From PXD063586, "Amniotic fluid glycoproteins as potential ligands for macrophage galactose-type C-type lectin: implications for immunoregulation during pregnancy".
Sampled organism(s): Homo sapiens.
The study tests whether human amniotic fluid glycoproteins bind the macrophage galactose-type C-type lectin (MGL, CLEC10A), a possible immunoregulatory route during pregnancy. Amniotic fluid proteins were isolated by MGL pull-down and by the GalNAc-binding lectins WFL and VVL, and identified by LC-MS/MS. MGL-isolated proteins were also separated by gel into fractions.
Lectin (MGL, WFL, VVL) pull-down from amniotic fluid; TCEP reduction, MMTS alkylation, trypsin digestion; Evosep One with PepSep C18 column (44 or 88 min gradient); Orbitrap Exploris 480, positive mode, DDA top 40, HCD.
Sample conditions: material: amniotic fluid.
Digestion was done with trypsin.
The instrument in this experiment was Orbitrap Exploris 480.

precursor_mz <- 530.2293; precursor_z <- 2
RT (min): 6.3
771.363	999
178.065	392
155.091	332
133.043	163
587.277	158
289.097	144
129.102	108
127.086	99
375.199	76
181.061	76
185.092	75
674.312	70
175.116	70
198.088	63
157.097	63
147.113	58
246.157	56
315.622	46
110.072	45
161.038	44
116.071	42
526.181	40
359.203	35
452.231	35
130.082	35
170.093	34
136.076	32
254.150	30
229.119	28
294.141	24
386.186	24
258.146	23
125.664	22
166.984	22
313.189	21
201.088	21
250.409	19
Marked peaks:
246.157  y2
375.199  y3
587.277  y5
294.141  y5^2
674.312  y6
771.363  y7
386.186  y7^2
289.097  b2
133.043  a1
157.097  int(PS-28)
185.092  int(PS)
201.088  int(EA)
Suggested sequence: C[Carbamidomethyl]QPSPDEAR
Probability: 0.99
Alternative assignments: n/a
Mods: carbamidomethylation on C1
Formula: C41H66N14O17S
Error: -1.0 ppm
Matched intensity: 52%
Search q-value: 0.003
Source protein: Insulin-like growth factor-binding protein 3 (IGFBP3, P17936)
Species: Homo sapiens
Precursor neutral mass: 1058.444 Da
Order not shown by the fragments: C1-Q2, P5-D6, A8-R9